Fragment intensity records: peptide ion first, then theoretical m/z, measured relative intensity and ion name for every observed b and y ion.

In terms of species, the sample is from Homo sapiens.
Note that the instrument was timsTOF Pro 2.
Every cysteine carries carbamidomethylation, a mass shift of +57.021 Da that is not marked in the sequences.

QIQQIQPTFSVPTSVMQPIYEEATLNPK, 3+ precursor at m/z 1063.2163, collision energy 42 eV
370.208 763 b3
739.410 617 b6
772.420 719 y7
1064.526 662 y9
1171.611 999 b10
1270.679 494 b11
1274.663 225 y11
1533.762 101 y13

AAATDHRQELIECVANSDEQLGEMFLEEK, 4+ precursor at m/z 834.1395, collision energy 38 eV
276.155 610 y2
405.198 566 y3
518.282 460 y4
547.273 769 b10++
612.302 274 y10++
665.350 115 y5
676.824 681 y11++
748.352 804 b13++
796.391 557 y6
797.886 699 b14++
833.404 725 b15++
890.426 575 b16++
925.434 813 y7
933.942 460 b17++
982.455 999 y8
991.455 663 b18++
1055.977 645 b19++
1093.538 221 b10
1095.539 530 y9
1121.006 469 y19++
1223.598 239 y10
1335.665 195 b12
1408.634 310 b25++

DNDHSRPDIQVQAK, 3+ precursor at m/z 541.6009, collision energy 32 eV
218.150 700 y2
346.208 640 y3
363.152 572 b6++
411.678 726 b7++
445.277 726 y4
449.753 512 y8++
469.192 734 b8++
482.163 196 b4
525.734 819 b9++
527.804 999 y9++
571.320 580 y10++
589.763 819 b10++
639.297 845 b11++
639.849 563 y11++
697.363 504 y12++
703.326 802 b12++
725.296 316 b6
937.376 213 b8
1050.460 470 b9
1054.600 393 y9
1178.518 350 b10

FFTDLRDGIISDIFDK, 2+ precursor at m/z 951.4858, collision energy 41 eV
409.208 773 y3
511.219 622 b4
522.292 170 y4
724.351 773 y6
1065.536 999 b9

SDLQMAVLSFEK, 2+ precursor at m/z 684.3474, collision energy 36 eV
316.150 443 b3
423.224 83 y3
444.209 183 b4
510.256 463 y4
575.249 376 b5
623.340 430 y5
646.286 343 b6
722.408 722 y6
745.355 226 b7
793.445 999 y7
924.486 546 y8
945.471 37 b9
1052.544 240 y9
1165.629 186 y10

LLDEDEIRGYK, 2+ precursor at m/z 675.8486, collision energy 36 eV
342.202 652 b3
367.198 145 y3
636.383 326 y5
765.425 145 y6
880.452 166 y7
1009.495 999 y8
1124.522 348 y9
1237.606 80 y10

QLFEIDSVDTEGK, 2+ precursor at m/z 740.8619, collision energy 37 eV
242.150 894 b2
389.218 771 b3
518.261 675 b4
549.251 482 y5
631.345 543 b5
648.320 999 y6
735.352 368 y7
850.379 639 y8
963.463 517 y9
1092.505 289 y10
1239.574 745 y11

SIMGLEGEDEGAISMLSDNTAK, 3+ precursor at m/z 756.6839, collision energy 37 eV
389.185 81 b4
433.241 764 y4
548.267 529 y5
635.299 940 y6
748.384 485 y7
817.376 184 b8
879.424 999 y8
966.456 624 y9
1034.464 66 y20++
1061.446 426 b10
1079.540 330 y10
1150.577 323 y11
1189.504 301 b12
1302.588 353 b13
1389.620 169 b14

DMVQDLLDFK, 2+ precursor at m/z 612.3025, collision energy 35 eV
294.181 999 y2
409.208 411 y3
522.292 365 y4
635.376 297 y5
702.313 183 b6
750.403 291 y6
878.462 519 y7
977.530 223 y8

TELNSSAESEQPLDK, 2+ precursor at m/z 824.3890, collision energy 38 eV
231.098 666 b2
262.140 603 y2
344.182 531 b3
375.224 270 y3
458.225 884 b4
472.277 999 y4
545.257 94 b5
600.335 531 y5
632.289 583 b6
703.326 697 b7
816.410 489 y7
945.452 780 y8
1016.490 448 y9
1103.521 562 y10
1176.501 489 b11
1190.554 395 y11
1304.596 406 y12

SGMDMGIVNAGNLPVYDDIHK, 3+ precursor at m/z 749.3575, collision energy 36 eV
391.128 655 b4
493.751 881 y8++
522.169 580 b5
692.274 354 b7
777.899 999 y14++
790.373 967 y6
862.952 569 y16++
889.441 548 y7
905.386 687 b9
986.494 430 y8
1051.506 687 y19++
1213.621 258 y10

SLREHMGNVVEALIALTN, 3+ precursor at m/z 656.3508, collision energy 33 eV
234.108 353 y2
347.193 437 y3
463.219 526 b8++
512.753 706 b9++
562.287 455 b10++
623.326 203 b5
626.809 832 b11++
662.327 999 b12++
718.869 706 b13++
754.366 281 b6
775.411 383 b14++
810.930 467 b15++
925.431 245 b8
1123.568 299 b10
1436.731 155 b13